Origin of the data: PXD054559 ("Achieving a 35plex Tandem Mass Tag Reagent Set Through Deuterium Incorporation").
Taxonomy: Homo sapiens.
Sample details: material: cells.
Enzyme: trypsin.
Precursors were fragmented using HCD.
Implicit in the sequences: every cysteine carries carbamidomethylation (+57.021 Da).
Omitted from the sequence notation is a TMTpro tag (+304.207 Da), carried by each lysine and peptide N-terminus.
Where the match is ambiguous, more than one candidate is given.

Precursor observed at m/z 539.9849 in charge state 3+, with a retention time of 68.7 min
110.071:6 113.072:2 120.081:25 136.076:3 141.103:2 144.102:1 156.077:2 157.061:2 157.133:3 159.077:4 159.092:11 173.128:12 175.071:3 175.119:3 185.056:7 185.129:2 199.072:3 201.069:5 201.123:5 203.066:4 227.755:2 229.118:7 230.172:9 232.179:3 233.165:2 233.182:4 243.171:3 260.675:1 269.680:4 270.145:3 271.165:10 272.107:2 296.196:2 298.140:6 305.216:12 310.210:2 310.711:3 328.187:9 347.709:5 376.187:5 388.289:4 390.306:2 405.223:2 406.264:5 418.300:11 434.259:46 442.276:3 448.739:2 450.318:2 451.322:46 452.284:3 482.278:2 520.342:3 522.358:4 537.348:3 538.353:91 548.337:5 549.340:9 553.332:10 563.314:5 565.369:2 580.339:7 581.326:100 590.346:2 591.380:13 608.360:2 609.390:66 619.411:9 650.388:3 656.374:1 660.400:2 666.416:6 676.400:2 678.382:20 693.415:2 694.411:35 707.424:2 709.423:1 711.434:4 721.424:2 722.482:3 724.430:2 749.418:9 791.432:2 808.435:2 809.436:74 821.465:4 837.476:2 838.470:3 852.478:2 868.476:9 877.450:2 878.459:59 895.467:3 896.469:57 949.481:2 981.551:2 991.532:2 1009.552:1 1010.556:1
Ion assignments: b2 = 581.326, y2 = 538.353, b4 = 809.436, y3 = 609.390, b5-H2O = 878.459, b5 = 896.469, b1 = 434.259, y1 = 451.322, b3 = 694.411, Imm-F = 120.081, y3-H2O = 591.380, intact tag = 305.216, int. SL-CO = 173.128, a2 = 553.332, a5 = 868.476, int. DS-H2O = 185.056, int. LD = 229.118, a3 = 666.416, a1 = 406.264, b2-H2O = 563.314, int. FLD = 376.187, int. SL = 201.123, int. AS = 159.077, int. DS = 203.066, y2++ = 269.680, int. LA-CO = 157.133, y4 = 722.482, y2-H2O = 520.342, int. DS-CO = 175.071, b4-H2O = 791.432, b3-H2O = 676.400, int. LA = 185.129, y3-H2O++ = 296.196, b6 iso1 = 1010.556, b6 = 1009.552, y2-H2O++ = 260.675
Ranked matches:
- EFLDSLASK [firm]
Modifications: only the fixed ones
Elemental formula: C61[13C]14H122N12[15N]4O22
Backbone bonds with an ion: 8 of 8
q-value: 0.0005
Protein: Transcriptional regulator QRICH1 (QRICH1, Q2TAL8)
Protein's organism: Homo sapiens
Residues whose order the peaks leave open: none